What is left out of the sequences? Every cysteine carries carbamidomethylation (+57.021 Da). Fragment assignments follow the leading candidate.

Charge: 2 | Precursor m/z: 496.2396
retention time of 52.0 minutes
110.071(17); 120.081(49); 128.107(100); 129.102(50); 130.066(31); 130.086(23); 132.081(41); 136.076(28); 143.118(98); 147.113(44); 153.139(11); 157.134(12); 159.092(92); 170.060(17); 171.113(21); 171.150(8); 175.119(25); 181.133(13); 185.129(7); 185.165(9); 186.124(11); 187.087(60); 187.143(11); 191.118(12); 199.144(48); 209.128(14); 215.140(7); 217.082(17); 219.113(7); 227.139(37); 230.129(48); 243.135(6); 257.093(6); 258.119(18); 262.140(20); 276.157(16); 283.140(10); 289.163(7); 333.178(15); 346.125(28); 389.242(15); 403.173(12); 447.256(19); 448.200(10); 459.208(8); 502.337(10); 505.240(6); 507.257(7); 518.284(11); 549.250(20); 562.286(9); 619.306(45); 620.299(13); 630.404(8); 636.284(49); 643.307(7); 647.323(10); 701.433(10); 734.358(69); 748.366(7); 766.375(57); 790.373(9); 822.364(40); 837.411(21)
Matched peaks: imm W = 159.092; y6 = 734.358; y1-H2O = 129.102; a2 = 230.129; y1 = 147.113; internal SEE = 346.125; y1-NH3 = 130.086; b2 = 258.119; y2 = 276.157; y3 = 389.242; y4 = 518.284; y5 = 647.323; internal SEEL = 459.208
Suggested sequence: AWSEELEK, probability 99%
Formula: C44H66N10O16
Calculated monoisotopic mass: 990.4658 Da
Precursor error: -1.2 ppm
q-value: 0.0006
Protein match: phosphoinositide 5-phosphatase (A0A8R2HQL2)
Position in protein: 610-617
Protein's organism: Bombyx mori
Order not shown by the fragments: A1-W2

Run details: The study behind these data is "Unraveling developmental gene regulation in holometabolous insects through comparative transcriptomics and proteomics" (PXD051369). The sample analysed here came from Bombyx mori. Sample conditions: material: whole animal; time: egg, freshly laid (white); stage: egg. For digestion, trypsin was used. Note that the data were acquired on Orbitrap Exploris 480 with HCD fragmentation.